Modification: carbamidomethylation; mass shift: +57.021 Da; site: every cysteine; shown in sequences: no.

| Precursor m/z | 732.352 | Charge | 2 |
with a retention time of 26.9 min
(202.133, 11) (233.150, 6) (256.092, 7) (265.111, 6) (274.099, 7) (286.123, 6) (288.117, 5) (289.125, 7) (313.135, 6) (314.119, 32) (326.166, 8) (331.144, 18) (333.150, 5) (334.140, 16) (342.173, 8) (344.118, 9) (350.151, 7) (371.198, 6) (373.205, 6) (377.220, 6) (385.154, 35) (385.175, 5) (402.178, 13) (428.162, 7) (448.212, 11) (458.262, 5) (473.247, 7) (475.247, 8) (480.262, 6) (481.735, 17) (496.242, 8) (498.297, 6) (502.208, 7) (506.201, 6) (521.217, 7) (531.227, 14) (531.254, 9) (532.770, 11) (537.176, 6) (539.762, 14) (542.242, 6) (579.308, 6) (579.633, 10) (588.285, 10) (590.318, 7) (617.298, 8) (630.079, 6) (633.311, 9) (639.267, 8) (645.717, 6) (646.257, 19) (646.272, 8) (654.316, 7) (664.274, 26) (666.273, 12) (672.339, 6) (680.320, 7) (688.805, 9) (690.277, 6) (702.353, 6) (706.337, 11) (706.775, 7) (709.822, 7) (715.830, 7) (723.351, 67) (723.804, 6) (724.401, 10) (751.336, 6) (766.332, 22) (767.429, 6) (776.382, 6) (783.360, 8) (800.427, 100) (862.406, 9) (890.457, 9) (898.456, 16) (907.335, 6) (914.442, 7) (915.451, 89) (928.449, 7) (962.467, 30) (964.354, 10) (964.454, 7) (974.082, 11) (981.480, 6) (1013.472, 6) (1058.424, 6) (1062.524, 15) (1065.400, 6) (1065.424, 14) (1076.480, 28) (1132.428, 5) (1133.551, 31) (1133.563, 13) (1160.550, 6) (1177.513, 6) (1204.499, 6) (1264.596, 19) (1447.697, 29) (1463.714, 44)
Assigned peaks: y7+ 800.427, y8+ 915.451, y9+ 1062.524, y10+ 1133.563, y11+ 1264.596, b3+ 331.144, b4+ 402.178, b6+ 664.274, b11+ 1204.499, y4-NH3+ 458.262, b3-H2O+ 313.135, b3-NH3+ 314.119, b4-NH3+ 385.154, b6-H2O+ 646.272, b10-H2O+ 1058.424, precursor-H2O++ 723.351, AFD internal 334.140, MAF internal 350.151, PNNSQI internal 654.316
Assignment: QAMAFDPNNSQIK, very strong
Modifications: none
Theoretical neutral mass: 1462.6875 Da
Backbone bonds with an ion: 6 of 12
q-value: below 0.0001
Protein's organism: Brucella abortus
Precursor neutral mass: 1462.689 Da

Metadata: Sample: Brucella abortus. Sample details: material: cell lysate; extract: Strep-tag affinity pull-down of MpcA (MagStrep XT beads). The enzyme used for digestion was trypsin. Mass spectrometer: timsTOF Pro.